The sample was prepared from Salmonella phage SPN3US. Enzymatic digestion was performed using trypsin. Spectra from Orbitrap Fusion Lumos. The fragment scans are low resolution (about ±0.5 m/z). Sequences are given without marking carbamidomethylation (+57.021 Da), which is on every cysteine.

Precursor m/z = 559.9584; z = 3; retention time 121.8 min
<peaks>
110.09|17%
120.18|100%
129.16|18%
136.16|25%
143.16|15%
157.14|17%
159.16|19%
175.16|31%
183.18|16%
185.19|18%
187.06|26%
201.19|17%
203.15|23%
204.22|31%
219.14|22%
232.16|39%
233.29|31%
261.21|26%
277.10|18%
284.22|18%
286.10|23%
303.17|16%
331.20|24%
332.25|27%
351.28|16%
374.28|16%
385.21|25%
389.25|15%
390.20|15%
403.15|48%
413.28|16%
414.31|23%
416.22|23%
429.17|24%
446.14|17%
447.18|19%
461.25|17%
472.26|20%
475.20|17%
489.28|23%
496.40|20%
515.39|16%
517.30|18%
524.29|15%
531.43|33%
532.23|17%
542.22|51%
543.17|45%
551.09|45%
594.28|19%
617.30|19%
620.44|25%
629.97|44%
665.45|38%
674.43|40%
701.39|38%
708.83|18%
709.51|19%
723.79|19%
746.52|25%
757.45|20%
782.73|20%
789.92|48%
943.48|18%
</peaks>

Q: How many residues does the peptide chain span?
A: A total of 15 residues.

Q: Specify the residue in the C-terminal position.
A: K, that is, lysine.

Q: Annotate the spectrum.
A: 120.18 is imm(F), 129.16 is y1-18, 204.22 is a2, 232.16 is b2, 303.17 is y2 or a3, 331.20 is b3, 351.28 is y6^2, 416.22 is y3, 489.28 is b9^2 or a5, 517.30 is b5, 531.43 is y4, 674.43 is y12^2, 701.39 is y6

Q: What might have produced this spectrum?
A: CAVGEVFDVAVDIRK (0.99)

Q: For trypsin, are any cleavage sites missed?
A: After R14; 1 in total.

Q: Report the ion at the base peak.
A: What appears at m/z 120.18 is imm(F), namely the immonium ion of phenylalanine.

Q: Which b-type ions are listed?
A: b2, b3 and b5.

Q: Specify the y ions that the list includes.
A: y3, y4, y6 and y12.